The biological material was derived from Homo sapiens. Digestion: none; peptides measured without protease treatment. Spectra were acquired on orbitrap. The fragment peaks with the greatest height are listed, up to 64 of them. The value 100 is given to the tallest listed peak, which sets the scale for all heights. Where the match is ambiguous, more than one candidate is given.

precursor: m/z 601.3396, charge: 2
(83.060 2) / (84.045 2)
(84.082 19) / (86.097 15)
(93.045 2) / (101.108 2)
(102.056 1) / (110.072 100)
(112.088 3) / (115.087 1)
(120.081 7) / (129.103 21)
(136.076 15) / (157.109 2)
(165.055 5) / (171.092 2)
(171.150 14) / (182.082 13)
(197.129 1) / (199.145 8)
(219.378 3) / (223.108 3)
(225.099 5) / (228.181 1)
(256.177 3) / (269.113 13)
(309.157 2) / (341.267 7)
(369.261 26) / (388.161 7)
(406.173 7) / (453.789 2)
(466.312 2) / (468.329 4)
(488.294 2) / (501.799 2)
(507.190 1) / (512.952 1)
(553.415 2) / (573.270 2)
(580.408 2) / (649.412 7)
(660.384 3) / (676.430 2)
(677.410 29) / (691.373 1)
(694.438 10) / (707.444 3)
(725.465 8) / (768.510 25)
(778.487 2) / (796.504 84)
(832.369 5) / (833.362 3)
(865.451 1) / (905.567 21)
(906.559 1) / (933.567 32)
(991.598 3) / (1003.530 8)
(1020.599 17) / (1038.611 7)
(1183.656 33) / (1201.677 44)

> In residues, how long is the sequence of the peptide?
Peptide length = 11 residues.

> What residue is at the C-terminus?
Tyrosine [Y].

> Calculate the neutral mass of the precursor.
In daltons, 1200.665, from (m/z − 1.00728) × 2.

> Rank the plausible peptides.
VVLRIGSAHSY
Probability: 0.99
Alternative assignments: none close

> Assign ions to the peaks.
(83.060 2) [none] / (84.045 2) [none]
(84.082 19) [none] / (86.097 15) [immonium L/I]
(93.045 2) [none] / (101.108 2) [none]
(102.056 1) [none] / (110.072 100) [immonium H]
(112.088 3) [immonium R-NH3] / (115.087 1) [none]
(120.081 7) [none] / (129.103 21) [none]
(136.076 15) [immonium Y] / (157.109 2) [none]
(165.055 5) [none] / (171.092 2) [none]
(171.150 14) [a2] / (182.082 13) [y1]
(197.129 1) [none] / (199.145 8) [b2]
(219.378 3) [none] / (223.108 3) [none]
(225.099 5) [HS internal] / (228.181 1) [none]
(256.177 3) [none] / (269.113 13) [y2]
(309.157 2) [none] / (341.267 7) [none]
(369.261 26) [VLR internal] / (388.161 7) [y3-H2O]
(406.173 7) [y3] / (453.789 2) [none]
(466.312 2) [none] / (468.329 4) [b4]
(488.294 2) [none] / (501.799 2) [b10-H2O²⁺]
(507.190 1) [none] / (512.952 1) [none]
(553.415 2) [none] / (573.270 2) [none]
(580.408 2) [none] / (649.412 7) [none]
(660.384 3) [none] / (676.430 2) [none]
(677.410 29) [none] / (691.373 1) [none]
(694.438 10) [none] / (707.444 3) [none]
(725.465 8) [b7] / (768.510 25) [a8]
(778.487 2) [b8-H2O] / (796.504 84) [b8]
(832.369 5) [none] / (833.362 3) [none]
(865.451 1) [none] / (905.567 21) [a9]
(906.559 1) [none] / (933.567 32) [b9]
(991.598 3) [none] / (1003.530 8) [y9]
(1020.599 17) [b10] / (1038.611 7) [none]
(1183.656 33) [none] / (1201.677 44) [precursor]

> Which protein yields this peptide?
Beta-glucuronidase (GUSB, P08236), residues 119 to 129.

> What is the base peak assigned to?
m/z 110.072 is assigned as immonium H, that is, the immonium ion of histidine.

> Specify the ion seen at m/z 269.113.
That peak, m/z 269.113, is y2: the last 2 residues (SY), charge 1+.